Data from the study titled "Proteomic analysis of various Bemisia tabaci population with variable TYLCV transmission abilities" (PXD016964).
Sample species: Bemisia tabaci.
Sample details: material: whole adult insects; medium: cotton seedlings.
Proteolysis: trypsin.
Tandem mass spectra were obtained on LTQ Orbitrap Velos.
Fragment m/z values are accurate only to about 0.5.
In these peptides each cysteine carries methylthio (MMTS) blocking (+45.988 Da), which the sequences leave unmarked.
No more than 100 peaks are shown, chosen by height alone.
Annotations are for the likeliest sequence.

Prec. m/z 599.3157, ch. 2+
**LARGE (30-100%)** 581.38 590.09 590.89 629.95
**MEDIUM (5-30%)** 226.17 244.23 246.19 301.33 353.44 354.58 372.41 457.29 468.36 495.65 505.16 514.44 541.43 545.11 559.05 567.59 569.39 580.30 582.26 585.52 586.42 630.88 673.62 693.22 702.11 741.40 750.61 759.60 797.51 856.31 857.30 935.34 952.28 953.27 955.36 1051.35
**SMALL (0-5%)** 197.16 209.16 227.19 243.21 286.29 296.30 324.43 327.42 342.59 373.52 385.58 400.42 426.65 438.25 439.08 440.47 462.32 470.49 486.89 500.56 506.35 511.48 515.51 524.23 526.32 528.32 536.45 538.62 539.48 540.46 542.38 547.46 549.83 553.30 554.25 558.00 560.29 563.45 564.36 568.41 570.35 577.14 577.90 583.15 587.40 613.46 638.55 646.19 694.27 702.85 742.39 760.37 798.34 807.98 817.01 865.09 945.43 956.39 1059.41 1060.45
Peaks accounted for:
| m/z | ion |
|---|---|
| 226.17 | b2-NH3 |
| 246.19 | y2 |
| 457.29 | b4 |
| 505.16 | y5 |
| 506.35 | y5 13C |
| 577.14 | b5-NH3 |
| 590.09 | p-H2O++ |
| 693.22 | b6 |
| 694.27 | b6 13C |
| 741.40 | y7 |
| 742.39 | y7 13C |
| 856.31 | y8 |
| 857.30 | y8 13C |
| 935.34 | b9-NH3 |
| 952.28 | b9 |
| 953.27 | b9 13C |
| 955.36 | y9 |
| 956.39 | y9 13C |
| 1051.35 | b10 |
Putative IDs: {"NKVDHVGSDVK": 0.99}
PTMs: none
Calculated monoisotopic mass: 1196.6149 Da
Explained intensity: 32%
Backbone bonds with an ion: 6 of 10
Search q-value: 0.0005
Observed mass: 1196.617 Da
Order taken from the database: N1-K2, H5-V6, G7-D9